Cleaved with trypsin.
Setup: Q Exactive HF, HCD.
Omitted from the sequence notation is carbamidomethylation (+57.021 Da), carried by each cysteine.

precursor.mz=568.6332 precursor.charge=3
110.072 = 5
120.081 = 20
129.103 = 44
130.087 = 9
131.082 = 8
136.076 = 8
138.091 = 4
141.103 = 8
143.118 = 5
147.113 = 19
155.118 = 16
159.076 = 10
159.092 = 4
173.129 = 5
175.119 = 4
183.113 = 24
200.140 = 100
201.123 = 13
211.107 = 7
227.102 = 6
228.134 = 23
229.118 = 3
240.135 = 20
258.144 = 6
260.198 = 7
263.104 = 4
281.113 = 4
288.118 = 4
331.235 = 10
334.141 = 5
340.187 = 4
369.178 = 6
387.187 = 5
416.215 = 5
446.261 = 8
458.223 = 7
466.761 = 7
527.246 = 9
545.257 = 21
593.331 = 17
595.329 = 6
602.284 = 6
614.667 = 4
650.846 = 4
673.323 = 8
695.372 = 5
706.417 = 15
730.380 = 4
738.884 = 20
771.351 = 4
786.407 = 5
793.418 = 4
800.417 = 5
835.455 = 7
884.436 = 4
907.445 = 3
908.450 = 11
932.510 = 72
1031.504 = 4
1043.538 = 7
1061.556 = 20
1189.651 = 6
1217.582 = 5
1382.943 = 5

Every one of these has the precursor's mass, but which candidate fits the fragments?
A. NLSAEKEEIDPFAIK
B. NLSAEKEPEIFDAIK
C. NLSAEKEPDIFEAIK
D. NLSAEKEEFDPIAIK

Best fit: B

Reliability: 0.99
Labelled peaks: 120.081 -> Imm-F | 129.103 -> y1-H2O | 130.087 -> y1-NH3 | 131.082 -> internal-SA-CO | 147.113 -> y1 | 159.076 -> internal-SA | 173.129 -> internal-LS-CO | 183.113 -> internal-LS-H2O | 200.140 -> a2 | 201.123 -> internal-LS | 211.107 -> b2-NH3 | 227.102 -> internal-EP | 228.134 -> b2 | 240.135 -> internal-EK-H2O | 258.144 -> internal-EK | 260.198 -> y2 | 263.104 -> internal-FD | 288.118 -> internal-SAE | 331.235 -> y3 | 334.141 -> internal-FDA | 340.187 -> internal-PEI | 369.178 -> b4-NH3 | 387.187 -> internal-EKE | 416.215 -> internal-SAEK | 446.261 -> y4 | 458.223 -> internal-AEKE | 466.761 -> y8 2+ | 593.331 -> y5 | 595.329 -> y10 2+ | 602.284 -> internal-PEIFD | 650.846 -> y11-H2O 2+ | 673.323 -> internal-PEIFDA | 695.372 -> y12 2+ | 706.417 -> y6 | 730.380 -> y13-NH3 2+ | 738.884 -> y13 2+ | 835.455 -> y7 | 932.510 -> y8 | 1043.538 -> y9-H2O | 1061.556 -> y9 | 1189.651 -> y10